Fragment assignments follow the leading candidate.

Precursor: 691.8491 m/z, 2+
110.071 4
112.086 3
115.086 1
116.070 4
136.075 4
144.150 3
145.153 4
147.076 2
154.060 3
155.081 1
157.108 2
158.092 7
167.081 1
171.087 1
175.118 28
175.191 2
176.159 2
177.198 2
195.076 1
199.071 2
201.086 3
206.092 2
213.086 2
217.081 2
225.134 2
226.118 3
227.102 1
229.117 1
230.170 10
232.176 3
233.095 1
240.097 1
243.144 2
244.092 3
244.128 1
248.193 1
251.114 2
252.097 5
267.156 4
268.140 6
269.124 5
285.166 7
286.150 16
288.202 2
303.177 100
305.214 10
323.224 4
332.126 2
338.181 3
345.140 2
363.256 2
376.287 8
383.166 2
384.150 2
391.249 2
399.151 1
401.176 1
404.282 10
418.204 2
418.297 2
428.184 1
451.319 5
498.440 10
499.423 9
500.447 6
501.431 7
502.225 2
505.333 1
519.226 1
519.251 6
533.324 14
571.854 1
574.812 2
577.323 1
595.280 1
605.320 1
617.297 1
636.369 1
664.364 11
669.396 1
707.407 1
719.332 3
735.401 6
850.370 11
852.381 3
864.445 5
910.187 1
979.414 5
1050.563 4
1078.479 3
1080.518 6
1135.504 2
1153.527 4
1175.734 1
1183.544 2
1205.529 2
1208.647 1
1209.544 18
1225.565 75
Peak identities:
y1	175.118
y2	303.177
y3	418.204
y4	519.251
y6	719.332
y7	850.370
y8	979.414
b1	404.282
b2	533.324
b3	664.364
b4	735.401
b5	864.445
b7	1080.518
y1-H2O	157.108
y1-NH3	158.092
y2-H2O	285.166
y2-NH3	286.150
y3-NH3	401.176
y4-NH3	502.225
a1	376.287
a2	505.333
a3	636.369
a4	707.407
int(TD-H2O)	199.071
int(AE)	201.086
int(TD)	217.081
int(DQ)	244.092
int(EMA)	332.126
int(TDQ)	345.140
Imm-R-NH3	112.086
tag ion	305.214
Rank 1: (tmtpro)-VEMAETDQR (99%)
Modifications: a TMTpro tag on the N-terminus
Elemental formula: C50[13C]7H96N14[15N]2O21S
Calculated monoisotopic mass: 1381.6832 Da
Matched intensity: 51%
Cleavages seen: 8 of 8
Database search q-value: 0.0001
From protein: Ubiquitin carboxyl-terminal hydrolase 47 (Usp47, A0A1L1SV73)
Protein's organism: Mus musculus
Measured neutral mass: 1381.684 Da
Stretches of unproven order: none

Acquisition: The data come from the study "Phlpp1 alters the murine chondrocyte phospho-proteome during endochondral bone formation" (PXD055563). The biological material was derived from Mus musculus. Recorded for this sample: material: chondrocytes; extract: total protein (unenriched); fraction: 12. The enzyme used for digestion was trypsin. Spectra were acquired on Orbitrap Fusion Lumos.